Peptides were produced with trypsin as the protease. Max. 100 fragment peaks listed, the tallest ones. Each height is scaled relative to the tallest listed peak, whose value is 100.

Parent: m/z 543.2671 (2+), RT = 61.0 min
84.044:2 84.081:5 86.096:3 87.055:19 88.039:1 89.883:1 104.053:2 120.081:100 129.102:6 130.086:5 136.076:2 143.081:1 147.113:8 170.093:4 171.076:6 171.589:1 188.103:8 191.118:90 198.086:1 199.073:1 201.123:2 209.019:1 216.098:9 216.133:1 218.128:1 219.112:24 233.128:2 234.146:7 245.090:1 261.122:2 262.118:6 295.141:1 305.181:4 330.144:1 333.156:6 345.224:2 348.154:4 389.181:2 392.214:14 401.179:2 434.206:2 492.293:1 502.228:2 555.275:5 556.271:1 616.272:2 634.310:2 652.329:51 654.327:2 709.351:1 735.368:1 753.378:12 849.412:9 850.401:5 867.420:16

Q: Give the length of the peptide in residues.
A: It has 10 residues.

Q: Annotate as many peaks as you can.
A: y1 = 147.11, y2 = 234.15, y3 = 305.18, y4 = 392.21, y5 = 555.28, y6 = 652.33, y7 = 753.38, y8 = 867.42, b2 = 219.11, b3 = 333.16, b4 = 434.21, y1-18 = 129.10, y1-17 = 130.09, y2-18 = 216.13, y7-18 = 735.37, y8-18 = 849.41, y8-17 = 850.40, a2 = 191.12, int NT-28 = 188.10, int NT-18 = 198.09, int NT = 216.10, int PY-28 = 233.13, int PY = 261.12, int FN = 262.12, int PYS-18 = 330.14, int PYS = 348.15, imm. K-17 = 84.08, imm. N = 87.06, imm. F = 120.08, imm. Y = 136.08

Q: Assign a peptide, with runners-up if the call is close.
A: AFNTPYSASK (prob. 99%)